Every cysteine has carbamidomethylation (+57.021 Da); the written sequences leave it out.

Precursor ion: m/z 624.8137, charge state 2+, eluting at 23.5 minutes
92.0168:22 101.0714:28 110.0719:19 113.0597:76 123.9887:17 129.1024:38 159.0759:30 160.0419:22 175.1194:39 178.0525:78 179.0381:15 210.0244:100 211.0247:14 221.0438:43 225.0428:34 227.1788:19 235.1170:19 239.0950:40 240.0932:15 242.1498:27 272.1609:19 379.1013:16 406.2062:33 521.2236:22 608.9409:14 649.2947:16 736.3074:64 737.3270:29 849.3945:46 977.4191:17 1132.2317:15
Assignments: 101.0714 imm Q; 159.0759 b(2); 175.1194 y(1); 272.1609 b(3); 406.2062 y(4); 521.2236 y(5); 649.2947 y(6); 736.3074 y(7); 849.3945 y(8)
Potential peptides: {"TGLQLSQDSSGR": "99%"}
Elemental formula: C49H85N17O21
Calculated monoisotopic mass: 1247.6106 Da
Mass error: +1.8 ppm
Share of listed intensity explained: 30%
Bond coverage: 8 of 11
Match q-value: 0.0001
Species: Mus musculus
Neutral mass: 1247.613 Da
Order not fixed by the main ion series: T1-G2, S9-G11

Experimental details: Taxonomy: Mus musculus. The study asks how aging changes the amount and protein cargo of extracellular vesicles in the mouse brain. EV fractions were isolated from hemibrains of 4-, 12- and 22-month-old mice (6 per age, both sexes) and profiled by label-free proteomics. Digestion protease: trypsin. The spectra were recorded on Q Exactive HF.